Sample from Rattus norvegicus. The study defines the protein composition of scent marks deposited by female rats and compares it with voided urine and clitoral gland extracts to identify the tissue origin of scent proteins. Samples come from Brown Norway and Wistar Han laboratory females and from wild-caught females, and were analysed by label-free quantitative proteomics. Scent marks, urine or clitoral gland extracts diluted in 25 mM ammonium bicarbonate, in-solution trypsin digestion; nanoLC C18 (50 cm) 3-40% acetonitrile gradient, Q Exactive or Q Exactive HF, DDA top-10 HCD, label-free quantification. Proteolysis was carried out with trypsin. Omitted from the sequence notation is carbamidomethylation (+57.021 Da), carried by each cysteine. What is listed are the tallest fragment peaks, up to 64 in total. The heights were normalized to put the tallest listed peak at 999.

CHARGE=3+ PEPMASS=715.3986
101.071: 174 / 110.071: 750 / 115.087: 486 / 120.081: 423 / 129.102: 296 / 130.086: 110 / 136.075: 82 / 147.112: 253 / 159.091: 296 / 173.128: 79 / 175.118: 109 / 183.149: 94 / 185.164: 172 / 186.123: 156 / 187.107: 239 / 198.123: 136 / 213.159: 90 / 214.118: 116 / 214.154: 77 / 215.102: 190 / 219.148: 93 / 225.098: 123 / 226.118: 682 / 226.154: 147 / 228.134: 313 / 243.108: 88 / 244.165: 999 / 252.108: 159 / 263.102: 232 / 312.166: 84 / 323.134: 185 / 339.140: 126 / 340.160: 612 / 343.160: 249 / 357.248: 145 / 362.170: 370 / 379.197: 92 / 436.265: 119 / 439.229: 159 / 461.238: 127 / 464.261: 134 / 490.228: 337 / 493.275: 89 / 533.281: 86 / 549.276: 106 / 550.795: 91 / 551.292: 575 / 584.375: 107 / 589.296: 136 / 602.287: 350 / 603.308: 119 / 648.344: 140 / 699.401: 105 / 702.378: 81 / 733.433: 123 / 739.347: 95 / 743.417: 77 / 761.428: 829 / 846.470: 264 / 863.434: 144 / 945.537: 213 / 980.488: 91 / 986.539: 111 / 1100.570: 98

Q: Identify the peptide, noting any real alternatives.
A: LVNHSPLPQNVVFDVQIPK
Match confidence: very strong, 99%

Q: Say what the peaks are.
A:
y2: 244.165
b7: 761.428
immonium H: 110.071
internal-PQ: 226.118
internal-PQN: 340.160
b5: 551.292
immonium F: 120.081
internal-VFD: 362.170
internal-FDVQ: 490.228
internal-VQ: 228.134
y1-H2O: 129.102
y7: 846.470
y1: 147.112
internal-DVQ: 343.160
internal-DV-CO: 187.107
internal-FD: 263.102
y8: 945.537
internal-DV: 215.102
immonium Q: 101.071
a2: 185.164
internal-NH: 252.108
internal-PQNV: 439.229
internal-VN-CO: 186.123
y2-H2O: 226.154
y3: 357.248
b6: 648.344
internal-PQ-CO: 198.123
b4: 464.261
internal-VVFD: 461.238
internal-NHS: 339.140
a7: 733.433
internal-HS: 225.098
a4: 436.265
internal-VN: 214.118
b9: 986.539
y1-NH3: 130.086
y5: 584.375
y6: 699.401
b10++: 550.795
b2: 213.159
internal-QN: 243.108
b5-H2O: 533.281
b7-H2O: 743.417

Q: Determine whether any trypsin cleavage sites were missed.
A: No, none.